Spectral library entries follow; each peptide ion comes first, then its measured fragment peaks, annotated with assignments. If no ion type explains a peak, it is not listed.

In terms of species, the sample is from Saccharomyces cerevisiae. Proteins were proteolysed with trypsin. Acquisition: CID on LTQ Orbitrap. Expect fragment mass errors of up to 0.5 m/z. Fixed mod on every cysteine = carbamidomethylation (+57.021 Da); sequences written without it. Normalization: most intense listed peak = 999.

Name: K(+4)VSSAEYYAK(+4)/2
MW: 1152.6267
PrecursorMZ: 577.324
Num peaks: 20
214.17 24 b2-H2O
222.20 17 y2
232.28 33 b2
385.39 29 y3
548.40 125 y4
549.52 24 y4 M+1
568.71 912 p-H2O^2
606.48 52 b6
677.34 51 y5
748.51 50 y6
769.43 41 b7
835.53 101 y7
836.41 17 y7 M+1
922.51 999 y8
923.51 194 y8 M+1
932.49 60 b8
933.46 19 b8 M+1
1003.51 146 b9
1021.62 499 y9
1022.54 145 y9 M+1
Probability: 99%